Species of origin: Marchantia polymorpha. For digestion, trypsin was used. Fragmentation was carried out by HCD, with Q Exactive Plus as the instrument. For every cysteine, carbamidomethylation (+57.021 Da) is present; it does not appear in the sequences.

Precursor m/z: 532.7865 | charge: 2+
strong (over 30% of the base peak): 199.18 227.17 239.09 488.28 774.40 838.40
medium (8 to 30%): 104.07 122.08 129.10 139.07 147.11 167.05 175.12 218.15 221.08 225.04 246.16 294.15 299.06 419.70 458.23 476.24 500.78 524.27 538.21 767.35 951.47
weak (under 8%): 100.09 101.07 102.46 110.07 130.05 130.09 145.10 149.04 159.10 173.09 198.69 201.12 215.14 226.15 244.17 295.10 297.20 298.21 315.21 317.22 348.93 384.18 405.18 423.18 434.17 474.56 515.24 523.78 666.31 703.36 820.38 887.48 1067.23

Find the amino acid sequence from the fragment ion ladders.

Precursor m/z = 532.7865, charge = 2+, neutral mass = 1063.558 Da.

From the C-terminus, the y series, with water plus one proton (19.018) as its origin:
y1 147.11: +128.09 = K
y2 294.15: +147.04 = M(+15.99)
y3 423.18: +129.03 = E
y4 538.21: +115.03 = D
y5 666.31: +128.10 = K
y6 767.35: +101.04 = T
y7 838.40: +71.05 = A
y8 951.47: +113.07 = L/I
MH+ - last y ion: 113.10 = L/I

b ions in order from the N-terminus, measured from a proton (1.007):
b2 227.17: +226.16 = possibly L/I + L/I
b3 298.21: +71.04 = A

The peptide that matches is IIATKDEM(+15.99)K, with a calculated mass of 1063.558 Da. The steps do not tell L from I, so the letters chosen there are not shown by the ladders.

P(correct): 99%
What each peak is: 199.18 (a2) | 838.40 (y7) | 774.40 (y7-CH4SO) | 227.17 (b2) | 129.10 (y1-H2O) | 476.24 (y8++) | 419.70 (y7++) | 147.11 (y1) | 524.27 (p-NH3++) | 767.35 (y6) | 538.21 (y4) | 951.47 (y8) | 294.15 (y2) | 500.78 (p-CH4SO++) | 666.31 (y5) | 298.21 (b3) | 384.18 (y6++) | 130.09 (y1-NH3) | 173.09 (internal AT) | 703.36 (y6-CH4SO) | 887.48 (y8-CH4SO) | 145.10 (internal AT-CO) | 423.18 (y3) | 405.18 (y3-H2O) | 523.78 (p-H2O++)